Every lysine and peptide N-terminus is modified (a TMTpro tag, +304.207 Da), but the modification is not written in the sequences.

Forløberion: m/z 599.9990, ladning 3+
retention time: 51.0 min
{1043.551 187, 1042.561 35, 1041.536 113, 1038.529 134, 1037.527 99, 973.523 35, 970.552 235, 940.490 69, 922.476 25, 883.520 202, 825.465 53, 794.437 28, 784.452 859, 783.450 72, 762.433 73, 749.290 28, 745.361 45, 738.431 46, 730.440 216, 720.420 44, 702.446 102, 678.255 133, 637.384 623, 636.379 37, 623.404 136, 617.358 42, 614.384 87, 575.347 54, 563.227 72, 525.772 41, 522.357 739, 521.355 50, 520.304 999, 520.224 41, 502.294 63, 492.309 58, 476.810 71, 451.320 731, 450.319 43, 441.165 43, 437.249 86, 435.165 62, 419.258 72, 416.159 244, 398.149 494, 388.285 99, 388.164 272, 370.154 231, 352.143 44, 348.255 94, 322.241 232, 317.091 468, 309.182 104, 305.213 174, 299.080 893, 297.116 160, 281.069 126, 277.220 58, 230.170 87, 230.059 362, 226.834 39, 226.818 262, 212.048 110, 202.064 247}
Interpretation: TNPLQDSDTAK (prob. 0.99)
Modifications: only the fixed ones; Formula: C64[13C]14H130N16[15N]4O27; Calculated monoisotopic mass: 1796.9765 Da; Error: -0.8 ppm; Source protein: Putative ferredoxin (Bd1647, Q6MMI2); Position in protein: 3-13; Taxon: Bdellovibrio bacteriovorus; Precursor neutral mass: 1796.975 Da
Peaks accounted for: b2 = 520.304 | y2 = 522.357 | y1 = 451.320 | b4 = 730.440 | whole tag = 305.213 | y3 = 623.404 | a4 = 702.446 | y6 = 940.490 | b2-H2O = 502.294 | a2 = 492.309 | y5 = 825.465 | y4 = 738.431 | y4-H2O = 720.420 | b3 = 617.358 | y7-H2O++ = 525.772 | b6 = 973.523 | y6-H2O = 922.476

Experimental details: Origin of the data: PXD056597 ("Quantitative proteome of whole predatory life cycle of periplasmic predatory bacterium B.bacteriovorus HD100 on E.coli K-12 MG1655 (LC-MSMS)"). The sample under study is from Bdellovibrio bacteriovorus HD100. Experimental condition: strain: HD100 and K-12 MG1655; material: cell pellet; genotype: wild type; medium: Ca/HEPES buffer. Digestion enzyme: trypsin. Data acquired on Orbitrap Fusion Lumos.